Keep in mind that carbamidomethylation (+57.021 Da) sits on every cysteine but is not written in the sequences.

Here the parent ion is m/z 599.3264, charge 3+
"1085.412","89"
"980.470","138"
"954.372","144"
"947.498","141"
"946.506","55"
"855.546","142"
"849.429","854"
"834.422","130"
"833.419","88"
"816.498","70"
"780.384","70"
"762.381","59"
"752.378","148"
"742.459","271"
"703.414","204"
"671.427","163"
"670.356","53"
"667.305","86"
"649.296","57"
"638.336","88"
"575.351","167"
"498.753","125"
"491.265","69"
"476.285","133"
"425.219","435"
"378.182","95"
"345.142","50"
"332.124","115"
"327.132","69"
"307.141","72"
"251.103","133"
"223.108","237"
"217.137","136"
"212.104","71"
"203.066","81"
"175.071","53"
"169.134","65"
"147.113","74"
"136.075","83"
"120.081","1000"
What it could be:
* AHVEETLAEIQVSLTR, 90%
Mods: none
Mass error: +5.4 ppm
Explained intensity: 19%
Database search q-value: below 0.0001
Protein match: Golgb1 protein (Golgb1, B2RWW2)
Ions assigned: [(476.29, "y4"), (575.35, "y5"), (649.30, "b6-H2O"), (667.31, "b6"), (703.41, "y6"), (752.38, "b14-NH3 2+"), (762.38, "b7-H2O"), (780.38, "b7"), (816.50, "y7"), (833.42, "b8-H2O"), (980.47, "b9")]
Probably co-isolated: DSFPNFLACK/2 at m/z 599.78, with y1 147.11, b2 203.07, y2 307.14, y3 378.18, y4 491.27, y5 638.34, y7 849.43

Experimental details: The material is from Mus musculus. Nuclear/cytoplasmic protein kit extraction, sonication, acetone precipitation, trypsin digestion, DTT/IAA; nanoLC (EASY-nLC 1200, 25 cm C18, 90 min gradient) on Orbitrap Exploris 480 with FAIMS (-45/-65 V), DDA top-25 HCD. Proteolytic enzyme: trypsin. Acquisition details: instrument Orbitrap Exploris 480, fragmentation HCD.